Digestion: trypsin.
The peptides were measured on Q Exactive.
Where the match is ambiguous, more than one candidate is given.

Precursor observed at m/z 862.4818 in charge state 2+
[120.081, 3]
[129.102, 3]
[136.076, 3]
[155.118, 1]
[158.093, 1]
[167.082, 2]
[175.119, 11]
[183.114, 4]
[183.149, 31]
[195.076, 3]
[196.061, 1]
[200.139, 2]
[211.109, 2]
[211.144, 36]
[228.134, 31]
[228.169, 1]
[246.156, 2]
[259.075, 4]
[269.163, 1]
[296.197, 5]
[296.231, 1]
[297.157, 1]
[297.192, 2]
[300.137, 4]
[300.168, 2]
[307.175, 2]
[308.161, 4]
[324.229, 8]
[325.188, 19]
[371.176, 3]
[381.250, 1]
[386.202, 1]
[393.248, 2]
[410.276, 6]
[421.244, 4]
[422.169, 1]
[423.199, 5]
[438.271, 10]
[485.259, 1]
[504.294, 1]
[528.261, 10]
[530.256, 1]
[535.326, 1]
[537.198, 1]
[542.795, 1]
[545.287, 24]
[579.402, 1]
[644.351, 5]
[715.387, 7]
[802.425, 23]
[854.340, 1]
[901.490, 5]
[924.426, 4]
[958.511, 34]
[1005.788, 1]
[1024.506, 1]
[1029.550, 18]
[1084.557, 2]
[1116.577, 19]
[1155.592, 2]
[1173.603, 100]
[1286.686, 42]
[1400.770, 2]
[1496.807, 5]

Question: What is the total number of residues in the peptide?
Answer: A total of 18 residues.

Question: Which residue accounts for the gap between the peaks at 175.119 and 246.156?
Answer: Gap of 71.037 observed, consistent with residue mass 71.037 for alanine (A).

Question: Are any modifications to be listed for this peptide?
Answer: Modifications to report: none.

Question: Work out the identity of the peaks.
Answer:
  158.093 y1-NH3
  175.119 y1
  183.149 internal-PL-CO
  200.139 a2
  211.109 b2-NH3
  211.144 internal-PL
  228.134 b2
  246.156 y2
  297.192 a3
  300.137 internal-PMA
  300.168 y3-NH3
  307.175 b3-H2O
  308.161 b3-NH3
  324.229 internal-PLI
  325.188 b3
  371.176 internal-PMAA
  381.250 internal-PLIG
  410.276 a4
  421.244 b4-NH3
  438.271 b4
  528.261 y5-NH3
  545.287 y5
  644.351 y6
  715.387 y7
  802.425 y8
  901.490 y9
  958.511 y10
  1029.550 y11
  1116.577 y12
  1155.592 y13-H2O
  1173.603 y13
  1286.686 y14
  1496.807 y16

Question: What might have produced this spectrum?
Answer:
1) INPLIGSAGVSAVPMAAR [99%]

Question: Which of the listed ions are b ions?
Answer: b2, b3 and b4.

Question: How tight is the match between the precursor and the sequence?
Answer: The theoretical value, m/z 862.4798, yields a relative error of +2.3 ppm.

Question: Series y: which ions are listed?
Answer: y1, y2, y5, y6, y7, y8, y9, y10, y11, y12, y13, y14 and y16.

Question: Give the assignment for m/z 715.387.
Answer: Identity of m/z 715.387: y7 - the last 7 residues (AVPMAAR), charge 1+.